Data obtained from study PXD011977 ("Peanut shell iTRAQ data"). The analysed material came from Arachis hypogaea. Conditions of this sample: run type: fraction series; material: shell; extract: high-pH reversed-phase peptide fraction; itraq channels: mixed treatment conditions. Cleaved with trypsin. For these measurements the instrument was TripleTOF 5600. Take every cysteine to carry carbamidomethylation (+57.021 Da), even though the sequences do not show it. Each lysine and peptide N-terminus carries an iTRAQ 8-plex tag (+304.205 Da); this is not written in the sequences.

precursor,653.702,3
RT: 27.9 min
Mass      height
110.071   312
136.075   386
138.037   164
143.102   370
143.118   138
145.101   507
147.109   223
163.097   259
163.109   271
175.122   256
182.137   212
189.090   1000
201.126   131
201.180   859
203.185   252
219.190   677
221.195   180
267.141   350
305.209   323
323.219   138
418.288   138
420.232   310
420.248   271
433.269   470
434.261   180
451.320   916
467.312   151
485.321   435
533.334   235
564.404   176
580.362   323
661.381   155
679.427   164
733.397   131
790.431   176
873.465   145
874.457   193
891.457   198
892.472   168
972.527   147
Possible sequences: {"QVEETVAFAVEK via the M+1 peak": 0.85, "anything else": 0.15}
Molecular formula: C74[13C]14H144N20[15N]2O27 | Bond coverage: 7 of 11 | From protein: Short-chain dehydrogenase reductase 3b (Ahy_B06g080759, A0A444YIY0) | Residues: 70-81 | Residues the ladder does not order: V2-E3, V6-A9
Peaks accounted for:
y1: 451.320
b1: 433.269
y2: 580.362
tag ion: 305.209
b5: 891.457
b5-NH3: 874.457
b4: 790.431
y3: 679.427
b3: 661.381
b6-H2O: 972.527
b5-H2O: 873.465